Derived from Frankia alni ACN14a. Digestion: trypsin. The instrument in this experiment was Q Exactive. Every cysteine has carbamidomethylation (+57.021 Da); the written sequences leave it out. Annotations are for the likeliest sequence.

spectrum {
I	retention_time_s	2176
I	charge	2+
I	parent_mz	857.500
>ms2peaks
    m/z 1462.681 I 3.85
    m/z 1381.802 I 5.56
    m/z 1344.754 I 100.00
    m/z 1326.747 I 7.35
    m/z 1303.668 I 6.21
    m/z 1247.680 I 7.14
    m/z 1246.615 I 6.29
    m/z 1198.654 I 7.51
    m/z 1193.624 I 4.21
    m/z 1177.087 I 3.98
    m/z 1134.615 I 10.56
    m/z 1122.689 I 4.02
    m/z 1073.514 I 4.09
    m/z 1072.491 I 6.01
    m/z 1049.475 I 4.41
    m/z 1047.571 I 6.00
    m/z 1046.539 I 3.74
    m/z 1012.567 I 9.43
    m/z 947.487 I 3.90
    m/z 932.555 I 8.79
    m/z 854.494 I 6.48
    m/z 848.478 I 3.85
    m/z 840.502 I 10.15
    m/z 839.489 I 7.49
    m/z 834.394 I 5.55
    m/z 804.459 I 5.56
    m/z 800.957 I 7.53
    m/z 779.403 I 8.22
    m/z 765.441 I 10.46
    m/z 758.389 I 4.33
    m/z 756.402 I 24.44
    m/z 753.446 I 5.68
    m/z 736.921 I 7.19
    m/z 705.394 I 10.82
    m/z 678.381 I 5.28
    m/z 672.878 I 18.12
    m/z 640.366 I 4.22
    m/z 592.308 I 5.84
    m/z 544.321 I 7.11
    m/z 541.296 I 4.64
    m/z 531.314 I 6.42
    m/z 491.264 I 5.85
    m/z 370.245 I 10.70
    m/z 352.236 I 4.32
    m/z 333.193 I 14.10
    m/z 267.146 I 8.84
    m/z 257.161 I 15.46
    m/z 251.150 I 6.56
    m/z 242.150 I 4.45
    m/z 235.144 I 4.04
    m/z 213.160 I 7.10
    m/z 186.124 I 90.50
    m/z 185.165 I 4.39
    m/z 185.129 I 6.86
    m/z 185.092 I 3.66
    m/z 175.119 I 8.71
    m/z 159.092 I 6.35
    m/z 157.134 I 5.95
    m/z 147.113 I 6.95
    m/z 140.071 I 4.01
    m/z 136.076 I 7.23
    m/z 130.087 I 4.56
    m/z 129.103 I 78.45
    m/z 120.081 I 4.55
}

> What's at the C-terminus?
K, lysine.

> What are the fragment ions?
y1 +K (147.113), y2 +W (333.193), y4 +SA (491.264), y5 +T (592.308), y6 +L (705.394), y7 +V (804.459), y8 +K (932.555), y10 +SD (1134.615), y12 +PL (1344.754), y12++ (672.878), y13++ +K (736.921), y14++ +G (765.441), y15++ +A (800.957), b2 +LA (185.129), b3 +G (242.150), b4 +K (370.245), b11 (1122.689), b14 +TSA (1381.802), y1-H2O (129.103), y1-NH3 (130.087), y12-H2O (1326.747), b4-H2O (352.236), a2 (157.134), int. VL-CO (185.165), int. GK (186.124), int. VL (213.160), int. AGK (257.161), int. PLSDK (541.296), int. PLSDKV (640.366), imm(W) (159.092)

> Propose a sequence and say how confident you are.
LAGKPLSDKVLTSAWK [almost certain, 99%]

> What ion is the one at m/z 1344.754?
Ion y12 is the peak at m/z 1344.754: the last 12 residues (PLSDKVLTSAWK), charge 1+.

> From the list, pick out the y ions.
y1, y2, y4, y5, y6, y7, y8, y10, y12, y13, y14 and y15.